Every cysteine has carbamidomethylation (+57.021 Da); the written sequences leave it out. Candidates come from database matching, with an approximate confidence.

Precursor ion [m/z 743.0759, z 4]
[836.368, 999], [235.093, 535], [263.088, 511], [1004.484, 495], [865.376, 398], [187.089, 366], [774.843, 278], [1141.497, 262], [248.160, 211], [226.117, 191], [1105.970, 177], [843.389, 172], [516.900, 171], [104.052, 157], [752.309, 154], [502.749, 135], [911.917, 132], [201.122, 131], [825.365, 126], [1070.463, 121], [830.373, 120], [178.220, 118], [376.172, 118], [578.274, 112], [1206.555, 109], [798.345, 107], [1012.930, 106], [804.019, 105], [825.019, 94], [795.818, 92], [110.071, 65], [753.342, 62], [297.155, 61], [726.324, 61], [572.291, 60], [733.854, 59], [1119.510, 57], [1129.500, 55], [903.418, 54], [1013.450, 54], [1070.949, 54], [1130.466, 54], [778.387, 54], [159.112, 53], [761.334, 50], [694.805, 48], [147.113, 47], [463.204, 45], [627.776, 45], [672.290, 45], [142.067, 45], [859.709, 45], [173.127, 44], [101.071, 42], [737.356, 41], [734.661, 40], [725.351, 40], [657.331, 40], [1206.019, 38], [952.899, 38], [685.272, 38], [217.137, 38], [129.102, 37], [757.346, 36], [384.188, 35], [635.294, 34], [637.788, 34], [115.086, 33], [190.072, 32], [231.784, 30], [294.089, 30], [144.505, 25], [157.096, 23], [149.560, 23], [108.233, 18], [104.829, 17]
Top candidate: M[Oxidation]LSPDQAADSDHPSSAHSDPESLGGTDTK, probability 0.99
Chemical formula: C119H185N35O52S; Intensity explained: 34%; Cleavages seen: 15 of 28; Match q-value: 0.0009; Measured neutral mass: 2968.274 Da
Fragment matches: y(10) 1004.484 | y(23) 2+ 1141.497 | y(2) 248.160 | y(22) 2+ 1105.970 | y(17) 2+ 843.389 | imm. M 104.052 | y(10) 2+ 502.749 | y(18) 2+ 911.917 | y(21) 2+ 1070.463 | b(8) 830.373 | y(6) 578.274 | y(12) 1206.555 | y(20) 2+ 1012.930 | y(24) 3+ 804.019 | imm. H 110.071 | y(11) 1119.510 | y(18)-NH3 2+ 903.418 | y(21) 2+ iso1 1070.949 | b(11)-NH3 1130.466 | y(8) 778.387 | y(23) 3+ 761.334 | y(1) 147.113 | y(13) 2+ 672.290 | imm. Q 101.071 | y(1)-H2O 129.102

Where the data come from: Sample conditions: run type: standard; material: synthetic tryptic peptide pool. Acquired on Orbitrap Fusion ETD with HCD. Origin: chemical peptide synthesis.